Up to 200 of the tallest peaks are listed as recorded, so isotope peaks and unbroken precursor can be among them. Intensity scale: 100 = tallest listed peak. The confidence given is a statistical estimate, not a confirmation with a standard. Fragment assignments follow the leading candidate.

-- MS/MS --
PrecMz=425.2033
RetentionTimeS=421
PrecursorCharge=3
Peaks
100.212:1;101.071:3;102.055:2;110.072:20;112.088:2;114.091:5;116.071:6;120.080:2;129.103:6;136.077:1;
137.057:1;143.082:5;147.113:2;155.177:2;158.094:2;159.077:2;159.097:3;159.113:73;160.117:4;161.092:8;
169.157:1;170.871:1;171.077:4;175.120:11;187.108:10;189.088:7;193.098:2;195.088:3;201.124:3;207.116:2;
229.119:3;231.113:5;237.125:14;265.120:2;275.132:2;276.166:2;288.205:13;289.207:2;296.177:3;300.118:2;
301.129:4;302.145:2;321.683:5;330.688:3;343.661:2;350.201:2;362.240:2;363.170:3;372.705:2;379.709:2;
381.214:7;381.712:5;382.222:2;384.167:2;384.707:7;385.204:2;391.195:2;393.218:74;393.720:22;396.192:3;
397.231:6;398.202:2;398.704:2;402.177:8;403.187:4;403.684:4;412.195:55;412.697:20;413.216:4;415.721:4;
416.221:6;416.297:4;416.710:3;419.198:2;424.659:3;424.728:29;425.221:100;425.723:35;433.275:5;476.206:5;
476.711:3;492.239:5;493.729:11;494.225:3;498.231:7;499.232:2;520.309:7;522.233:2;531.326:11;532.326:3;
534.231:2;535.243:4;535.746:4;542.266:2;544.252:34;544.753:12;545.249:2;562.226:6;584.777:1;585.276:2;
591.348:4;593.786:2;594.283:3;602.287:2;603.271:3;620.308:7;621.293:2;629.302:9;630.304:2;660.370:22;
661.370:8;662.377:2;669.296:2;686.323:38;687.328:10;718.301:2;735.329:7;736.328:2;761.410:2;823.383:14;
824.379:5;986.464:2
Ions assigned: 102.055 imm. E, 110.072 imm. H, 112.088 imm. R-NH3, 136.077 imm. Y, 158.094 y1-NH3, 159.113 a2, 160.117 a2+i, 175.120 y1, 187.108 b2, 195.088 int HG, 201.124 int VT, 207.116 y3(2+), 237.125 int TY-CO, 265.120 int TY, 276.166 y2, 301.129 int YH, 363.170 y9(3+), 384.167 int TYH-H2O, 396.192 y10(3+), 402.177 int TYH, 403.187 y7-H2O(2+), 412.195 y7(2+), 412.697 y7(2+)+i, 419.198 prec-H2O(3+), 493.729 y8(2+), 535.243 y9-H2O(2+), 535.746 y9-H2O(2+)+i, 542.266 y4, 544.252 y9(2+), 544.753 y9(2+)+i, 584.777 y10-H2O(2+), 585.276 y10-NH3(2+), 593.786 y10(2+), 594.283 y10(2+)+i, 629.302 y5, 630.304 y5+i, 669.296 y6-NH3, 686.323 y6, 687.328 y6+i, 823.383 y7, 824.379 y7+i
Interpretation: SVTYHGSEHTR - 99%
Elemental formula: C53H80N18O19
Precursor mass error: +2.6 ppm
Intensity explained: 42%
Bonds covered: 10 of 10
Observed mass: 1272.588 Da
Order not shown by the fragments: none

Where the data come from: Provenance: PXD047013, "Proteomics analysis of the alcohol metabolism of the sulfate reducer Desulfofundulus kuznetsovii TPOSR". Organism of origin: Desulfofundulus sp. TPOSR. The peptides result from digestion with trypsin. Instrument: Orbitrap Exploris 480; fragmentation: HCD.